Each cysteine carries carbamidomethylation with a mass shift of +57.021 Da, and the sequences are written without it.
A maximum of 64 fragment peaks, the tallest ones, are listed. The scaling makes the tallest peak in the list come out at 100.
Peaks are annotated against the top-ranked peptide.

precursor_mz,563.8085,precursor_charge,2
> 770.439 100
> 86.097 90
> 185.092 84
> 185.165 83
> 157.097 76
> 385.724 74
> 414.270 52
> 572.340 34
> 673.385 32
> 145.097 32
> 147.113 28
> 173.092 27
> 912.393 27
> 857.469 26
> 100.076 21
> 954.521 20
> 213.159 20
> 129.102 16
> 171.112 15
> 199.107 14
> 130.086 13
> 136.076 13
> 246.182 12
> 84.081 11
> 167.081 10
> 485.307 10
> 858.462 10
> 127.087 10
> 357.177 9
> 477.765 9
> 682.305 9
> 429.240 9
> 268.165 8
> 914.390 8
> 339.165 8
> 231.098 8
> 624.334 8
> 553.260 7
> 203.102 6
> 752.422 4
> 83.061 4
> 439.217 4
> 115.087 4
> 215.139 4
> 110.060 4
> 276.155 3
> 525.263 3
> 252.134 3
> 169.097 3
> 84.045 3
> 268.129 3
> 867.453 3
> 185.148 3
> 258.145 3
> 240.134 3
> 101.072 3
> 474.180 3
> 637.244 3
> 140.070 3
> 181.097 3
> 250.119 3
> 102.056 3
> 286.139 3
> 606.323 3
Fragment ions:
147.11  y_1 +K
246.18  y_2 +V
414.27  y_4 +PA
485.31  y_5 +A
572.34  y_6 +S
673.39  y_7 +T
770.44  y_8 +P
385.72  y_8²⁺
857.47  y_9 +S
429.24  y_9²⁺
954.52  y_10 +P
477.77  y_10²⁺
173.09  b_2 +AT
357.18  b_4 +PS
129.10  y_1-H2O
130.09  y_1-NH3
752.42  y_8-H2O
252.13  b_3-H2O
339.17  b_4-H2O
145.10  a_2
157.10  internal-PS-CO
167.08  internal-PS-H2O
169.10  internal-AP
171.11  internal-AV
181.10  internal-TP-H2O
185.09  internal-PS
199.11  internal-TP
240.13  internal-APA
268.13  internal-TPS-H2O
268.17  internal-PAV
286.14  internal-TPS
525.26  internal-PTSAPA
84.08  imm. K-NH3
First choice: ATPSPTSAPAVK (0.99)
Modifications: none; Calculated mass: 1125.6030 Da; Error: -0.5 ppm; Cleavages seen: 9 of 11; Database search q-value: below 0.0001; Organism: Glycine max; Order taken from the database: A1-T2, P9-A10
Probably mixed in: LVTEENYEK, charge 2, m/z 562.78; its peaks: b_2 213.16, y_2 276.16, y_3 439.22, y_4 553.26, y_5 682.31, y_7 912.39

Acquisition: Organism: Glycine max. The sample: material: leaf; setting: growth chamber, vermiculite; time: 28 days after planting. The peptides result from digestion with trypsin. The measurements were made on Q Exactive HF.